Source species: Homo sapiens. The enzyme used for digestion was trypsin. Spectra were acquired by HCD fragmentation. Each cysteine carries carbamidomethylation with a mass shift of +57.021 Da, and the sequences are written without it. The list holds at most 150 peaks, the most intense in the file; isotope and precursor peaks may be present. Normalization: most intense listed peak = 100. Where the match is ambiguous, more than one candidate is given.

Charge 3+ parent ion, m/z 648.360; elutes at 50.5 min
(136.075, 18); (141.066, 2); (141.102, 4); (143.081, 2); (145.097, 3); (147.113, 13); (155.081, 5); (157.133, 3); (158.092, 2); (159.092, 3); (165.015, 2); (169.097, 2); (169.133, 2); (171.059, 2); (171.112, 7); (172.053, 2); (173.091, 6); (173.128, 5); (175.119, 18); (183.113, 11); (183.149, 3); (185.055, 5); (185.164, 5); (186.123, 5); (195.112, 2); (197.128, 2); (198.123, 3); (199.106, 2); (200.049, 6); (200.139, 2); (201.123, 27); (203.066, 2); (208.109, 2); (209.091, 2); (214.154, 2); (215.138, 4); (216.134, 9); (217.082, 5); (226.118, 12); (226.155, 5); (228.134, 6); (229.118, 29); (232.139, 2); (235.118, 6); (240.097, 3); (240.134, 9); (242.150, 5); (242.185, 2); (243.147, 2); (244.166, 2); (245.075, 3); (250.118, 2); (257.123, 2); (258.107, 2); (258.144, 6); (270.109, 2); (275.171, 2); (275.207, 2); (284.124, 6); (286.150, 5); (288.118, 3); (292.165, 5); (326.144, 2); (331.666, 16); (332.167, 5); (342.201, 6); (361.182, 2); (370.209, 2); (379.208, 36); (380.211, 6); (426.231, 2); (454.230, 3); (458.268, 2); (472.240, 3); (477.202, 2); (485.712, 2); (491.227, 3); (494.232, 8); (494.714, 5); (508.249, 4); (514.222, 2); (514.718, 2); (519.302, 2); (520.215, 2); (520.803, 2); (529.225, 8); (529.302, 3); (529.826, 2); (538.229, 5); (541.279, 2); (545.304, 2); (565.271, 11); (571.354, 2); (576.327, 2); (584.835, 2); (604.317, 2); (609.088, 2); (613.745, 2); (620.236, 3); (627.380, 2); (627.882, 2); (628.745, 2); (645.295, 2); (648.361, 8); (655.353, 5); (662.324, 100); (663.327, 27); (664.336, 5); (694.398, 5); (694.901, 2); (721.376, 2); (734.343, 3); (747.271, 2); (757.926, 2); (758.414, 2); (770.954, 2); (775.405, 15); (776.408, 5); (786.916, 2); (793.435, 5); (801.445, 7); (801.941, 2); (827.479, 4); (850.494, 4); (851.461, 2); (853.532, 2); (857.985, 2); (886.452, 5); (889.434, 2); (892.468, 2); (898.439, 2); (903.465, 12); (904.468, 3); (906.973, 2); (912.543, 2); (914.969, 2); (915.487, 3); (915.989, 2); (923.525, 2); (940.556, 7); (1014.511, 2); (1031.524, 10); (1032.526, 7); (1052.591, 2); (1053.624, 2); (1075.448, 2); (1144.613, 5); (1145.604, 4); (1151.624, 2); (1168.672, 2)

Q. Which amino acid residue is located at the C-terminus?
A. Residue: arginine (R).

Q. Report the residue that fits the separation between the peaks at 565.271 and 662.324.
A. Observed 97.053, residue mass 97.053, matched to proline (P).

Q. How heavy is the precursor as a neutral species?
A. 1942.058 Da, obtained as 3 × (m/z − 1.00728).

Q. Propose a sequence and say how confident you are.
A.
* LDLSKNKLQQLPADFGR (high, 99%)

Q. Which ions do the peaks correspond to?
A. 141.102 internal PA-CO, 158.092 y1-NH3, 169.097 internal PA, 175.119 y1, 198.123 internal SK-H2O, 201.123 a2, 214.154 internal LQ-CO, 216.134 internal SK, 229.118 b2, 232.139 y2, 242.150 internal LQ, 242.185 internal KL, 243.147 internal KN, 257.123 internal QQ, 284.124 internal PAD, 331.666 y6++, 332.167 y6++ isotope, 342.201 b3, 370.209 internal LQQ, 379.208 y3, 380.211 y3 isotope, 458.268 internal SKNK, 494.232 y4, 520.803 b9++, 565.271 y5, 576.327 b10-NH3++, 584.835 b10++, 645.295 y6-NH3, 648.361 parent+++, 662.324 y6, 663.327 y6 isotope, 664.336 y6 2nd isotope, 757.926 y13++, 775.405 y7, 776.408 y7 isotope, 801.445 y14++, 801.941 y14++ isotope, 857.985 y15++, 903.465 y8, 904.468 y8 isotope, 906.973 y16-NH3++, 912.543 b8, 915.487 y16++, 915.989 y16++ isotope, 1031.524 y9, 1032.526 y9 isotope, 1144.613 y10, 1168.672 b10